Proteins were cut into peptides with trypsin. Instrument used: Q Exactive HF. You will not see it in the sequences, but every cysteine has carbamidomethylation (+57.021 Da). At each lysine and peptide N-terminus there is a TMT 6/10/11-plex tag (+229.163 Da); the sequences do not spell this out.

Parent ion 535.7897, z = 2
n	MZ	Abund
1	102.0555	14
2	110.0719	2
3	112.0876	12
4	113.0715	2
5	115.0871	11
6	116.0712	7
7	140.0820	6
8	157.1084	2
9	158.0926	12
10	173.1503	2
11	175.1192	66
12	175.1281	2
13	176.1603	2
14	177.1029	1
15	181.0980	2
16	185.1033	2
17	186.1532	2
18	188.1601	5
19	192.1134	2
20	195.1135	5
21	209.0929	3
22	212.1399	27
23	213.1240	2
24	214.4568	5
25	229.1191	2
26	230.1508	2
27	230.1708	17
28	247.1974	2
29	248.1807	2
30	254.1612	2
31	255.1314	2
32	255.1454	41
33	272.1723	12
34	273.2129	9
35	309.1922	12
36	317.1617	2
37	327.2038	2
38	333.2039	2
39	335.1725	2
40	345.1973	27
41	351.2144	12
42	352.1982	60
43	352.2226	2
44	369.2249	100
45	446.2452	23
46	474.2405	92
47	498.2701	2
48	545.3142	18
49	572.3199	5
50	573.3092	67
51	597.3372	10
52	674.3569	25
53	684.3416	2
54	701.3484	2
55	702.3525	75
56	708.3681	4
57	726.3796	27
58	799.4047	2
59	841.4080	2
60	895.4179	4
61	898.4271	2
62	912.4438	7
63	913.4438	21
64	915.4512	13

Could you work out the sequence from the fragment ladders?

Charge 2+ and m/z 535.7897 put the neutral mass of the precursor at 1069.565 Da.

y fragments, read from the C-terminus, starting with one water and one proton (19.018):
y1 175.1192: +156.1014 = R
y2 272.1723: +97.0531 = P
y3 369.2249: +97.0526 = P
y4 498.2701: +129.0452 = E
y5 597.3372: +99.0671 = V
y6 726.3796: +129.0424 = E
How far from the last y ion to MH+? 344.19 = D with the terminal +229.16

The b ladder begins at 1.007 (a proton) and is read from the N-terminus:
b1 345.1973: +344.1900 = D with the terminal +229.16
b2 474.2405: +129.0432 = E
b3 573.3092: +99.0687 = V
b4 702.3525: +129.0433 = E
b5 799.4047: +97.0522 = P
From the final b ion to the whole peptide (MH+ minus water): 253.16 = a gap that may be P + R (this step gives no order)

The matching peptide is DEVEPPR; 1069.561 Da is its calculated mass.

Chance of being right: 0.99
Assigned peaks: 369.2249 y3; 474.2405 b2; 702.3525 b4; 573.3092 b3; 175.1192 y1; 352.1982 y3-NH3; 255.1454 y2-NH3; 345.1973 b1; 726.3796 y6; 674.3569 a4; 446.2452 a2; 545.3142 a3; 230.1708 intact tag; 102.0555 E immonium; 112.0876 R-NH3 immonium; 272.1723 y2; 351.2144 y3-H2O; 158.0926 y1-NH3; 597.3372 y5; 195.1135 PP internal; 708.3681 y6-H2O; 498.2701 y4; 799.4047 b5; 157.1084 y1-H2O; 684.3416 b4-H2O; 254.1612 y2-H2O; 229.1191 EV internal